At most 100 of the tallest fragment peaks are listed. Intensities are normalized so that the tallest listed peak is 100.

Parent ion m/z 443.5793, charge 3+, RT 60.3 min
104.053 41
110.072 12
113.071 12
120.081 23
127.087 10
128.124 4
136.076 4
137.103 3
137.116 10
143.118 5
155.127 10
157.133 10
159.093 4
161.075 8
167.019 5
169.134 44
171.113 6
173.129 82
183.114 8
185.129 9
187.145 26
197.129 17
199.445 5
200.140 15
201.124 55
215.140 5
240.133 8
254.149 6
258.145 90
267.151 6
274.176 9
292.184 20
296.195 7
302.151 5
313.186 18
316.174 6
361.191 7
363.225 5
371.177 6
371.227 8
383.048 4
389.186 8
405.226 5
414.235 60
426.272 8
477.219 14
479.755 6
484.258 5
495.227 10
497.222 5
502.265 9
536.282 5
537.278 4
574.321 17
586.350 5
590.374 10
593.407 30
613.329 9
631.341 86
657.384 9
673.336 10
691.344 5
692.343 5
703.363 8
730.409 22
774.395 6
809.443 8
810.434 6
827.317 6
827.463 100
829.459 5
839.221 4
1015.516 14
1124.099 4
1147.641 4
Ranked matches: {"ISLGMPVGPNAHK(+8.01)": "99%"}
Molecular formula: C52[13C]6H97N15[15N]2O16S
Calculated monoisotopic mass: 1327.7162 Da
Mass error: -0.1 ppm
Explained intensity: 69%
Backbone bonds with an ion: 10 of 12
Protein's organism: Homo sapiens
Order taken from the database: I1-S2, P9-N10
Fragment ions:
ion	m/z
y1	155.13
y2	292.18
y3	363.23
y5	574.32
y6	631.34
y6²⁺	316.17
y7	730.41
y8	827.46
y8²⁺	414.24
y9²⁺	479.76
y10	1015.52
b2	201.12
b4	371.23
b5	502.27
y1-H2O	137.12
y2-H2O	274.18
y8-NH3	810.43
b2-H2O	183.11
b3-H2O	296.20
b5-H2O	484.26
a2	173.13
internal LG-CO	143.12
internal PV-CO	169.13
internal LG	171.11
internal PV	197.13
internal SLG-H2O	240.13
internal PVG	254.15
internal SLG	258.15
internal LGM	302.15
internal SLGM	389.19
internal PVGPNA	536.28
imm M	104.05
imm H	110.07

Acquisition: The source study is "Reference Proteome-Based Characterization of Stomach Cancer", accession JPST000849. Sampled organism(s): Homo sapiens. The protease used was trypsin. Mass spectrometer Q Exactive, fragmentation HCD.